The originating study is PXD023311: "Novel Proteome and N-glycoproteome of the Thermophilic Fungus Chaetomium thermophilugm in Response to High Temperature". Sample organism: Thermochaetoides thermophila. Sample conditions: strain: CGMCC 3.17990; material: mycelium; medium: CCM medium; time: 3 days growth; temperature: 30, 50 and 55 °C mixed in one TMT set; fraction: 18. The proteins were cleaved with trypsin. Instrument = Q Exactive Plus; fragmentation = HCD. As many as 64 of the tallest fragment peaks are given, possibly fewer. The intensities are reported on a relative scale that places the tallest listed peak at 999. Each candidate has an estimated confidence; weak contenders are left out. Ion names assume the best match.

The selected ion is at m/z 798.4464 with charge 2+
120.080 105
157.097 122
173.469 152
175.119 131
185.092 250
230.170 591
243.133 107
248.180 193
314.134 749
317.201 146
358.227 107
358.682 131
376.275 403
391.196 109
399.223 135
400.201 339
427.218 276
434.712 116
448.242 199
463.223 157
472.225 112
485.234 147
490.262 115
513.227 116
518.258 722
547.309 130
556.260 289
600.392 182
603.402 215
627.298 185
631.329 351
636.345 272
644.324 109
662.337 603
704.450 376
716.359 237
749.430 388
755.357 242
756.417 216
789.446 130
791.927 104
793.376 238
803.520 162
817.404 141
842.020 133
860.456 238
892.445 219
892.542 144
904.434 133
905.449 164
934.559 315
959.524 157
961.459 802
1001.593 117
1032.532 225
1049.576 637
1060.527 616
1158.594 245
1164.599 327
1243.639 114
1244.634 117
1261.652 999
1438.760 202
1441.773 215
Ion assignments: 376.275 (y1); 603.402 (y4); 704.450 (y5); 803.520 (y6); 934.559 (y7); 1049.576 (y8); 317.201 (b1); 448.242 (b2); 547.309 (b3); 662.337 (b4); 793.376 (b5); 892.445 (b6); 644.324 (b4-H2O); 789.446 (parent-H2O++); 230.170 (whole tag)
Leading candidate: (+229.16)-SMVDMVTGGLK(+229.16)
How sure: 99%
Formula: C63[13C]8H124N14[15N]2O20S2
Calculated monoisotopic mass: 1594.8828 Da
Explained intensity: 27%
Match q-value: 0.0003
From protein: peptidyl-tRNA hydrolase (CTHT_0002220, G0RZA0)
Protein's organism: Chaetomium thermophilum
Observed mass: 1594.878 Da
Order not shown by the fragments: G8-L10